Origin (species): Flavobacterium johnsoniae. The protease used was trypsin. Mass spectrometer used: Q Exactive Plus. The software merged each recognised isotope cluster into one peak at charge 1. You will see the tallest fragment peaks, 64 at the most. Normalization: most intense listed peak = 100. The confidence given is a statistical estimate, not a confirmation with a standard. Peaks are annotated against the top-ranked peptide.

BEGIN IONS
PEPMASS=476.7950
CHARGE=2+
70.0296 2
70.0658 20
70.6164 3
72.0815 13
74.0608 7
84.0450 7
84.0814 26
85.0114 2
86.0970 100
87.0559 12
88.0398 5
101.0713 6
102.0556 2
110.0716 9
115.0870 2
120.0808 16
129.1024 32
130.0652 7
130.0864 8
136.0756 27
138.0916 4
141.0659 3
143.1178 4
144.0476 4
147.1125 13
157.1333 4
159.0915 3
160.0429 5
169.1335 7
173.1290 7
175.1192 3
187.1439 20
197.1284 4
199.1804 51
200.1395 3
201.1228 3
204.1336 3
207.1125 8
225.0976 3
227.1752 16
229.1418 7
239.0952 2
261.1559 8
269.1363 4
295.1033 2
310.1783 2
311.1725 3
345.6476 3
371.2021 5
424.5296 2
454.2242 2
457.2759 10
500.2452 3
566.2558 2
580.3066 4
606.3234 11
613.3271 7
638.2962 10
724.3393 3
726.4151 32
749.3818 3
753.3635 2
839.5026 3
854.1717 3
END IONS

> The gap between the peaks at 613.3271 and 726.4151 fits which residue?
The gap comes to 113.0880. The residue that fits is leucine or isoleucine (L/I), residue mass 113.0841.

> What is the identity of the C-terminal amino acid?
That is lysine (K).

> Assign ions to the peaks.
84.0450 (Imm-E-H2O), 84.0814 (Imm-K-NH3), 86.0970 (Imm-L/I), 102.0556 (Imm-E), 110.0716 (Imm-H), 129.1024 (y1-H2O), 130.0864 (y1-NH3), 147.1125 (y1), 199.1804 (a2), 225.0976 (int(HS)), 227.1752 (b2), 371.2021 (y3), 500.2452 (y4), 613.3271 (y5), 726.4151 (y6), 839.5026 (y7)

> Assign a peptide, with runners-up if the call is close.
#1 LILLEHSK (99%)